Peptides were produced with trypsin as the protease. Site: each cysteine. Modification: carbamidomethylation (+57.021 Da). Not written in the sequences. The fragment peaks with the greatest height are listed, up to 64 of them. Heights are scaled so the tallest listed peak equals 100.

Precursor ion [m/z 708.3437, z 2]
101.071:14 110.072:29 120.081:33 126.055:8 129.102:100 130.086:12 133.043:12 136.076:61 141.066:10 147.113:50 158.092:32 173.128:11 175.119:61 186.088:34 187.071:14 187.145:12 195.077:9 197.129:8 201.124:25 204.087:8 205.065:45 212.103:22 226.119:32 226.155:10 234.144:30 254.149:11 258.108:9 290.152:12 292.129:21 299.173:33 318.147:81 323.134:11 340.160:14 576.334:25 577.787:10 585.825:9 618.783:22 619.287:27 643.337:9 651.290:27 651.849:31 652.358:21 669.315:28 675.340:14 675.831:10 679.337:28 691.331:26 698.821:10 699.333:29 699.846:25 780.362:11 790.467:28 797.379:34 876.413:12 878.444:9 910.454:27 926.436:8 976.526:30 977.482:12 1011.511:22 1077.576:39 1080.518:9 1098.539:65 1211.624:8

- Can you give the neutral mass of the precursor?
  A neutral mass of 1414.673 Da follows from (m/z − 1.00728) × 2.

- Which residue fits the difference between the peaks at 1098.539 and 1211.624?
  Difference 113.085, in line with leucine or isoleucine (L/I) (residue mass 113.084).

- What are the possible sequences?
  M[Oxidation]GISTIQSYQGSK (0.99)

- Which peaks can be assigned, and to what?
  129.102 = y1-H2O | 318.147 = b3 | 1098.539 = y10 | 136.076 = imm Y | 147.113 = y1 | 205.065 = b2 | 797.379 = y7 | 234.144 = y2 | 699.333 = precursor-H2O(2+) | 669.315 = y6 | 910.454 = y8 | 1011.511 = y9 | 101.071 = imm Q | 130.086 = y1-NH3 | 290.152 = a3 | 254.149 = b3-CH4SO | 141.066 = b2-CH4SO | 1080.518 = y10-H2O | 1211.624 = y11
Probably mixed in: NPQTGETISIAASK (2+, m/z 708.87): 212.103 = b2 | 340.160 = b3 | 576.334 = y6 | 790.467 = y8 | 976.526 = y10 | 1077.576 = y11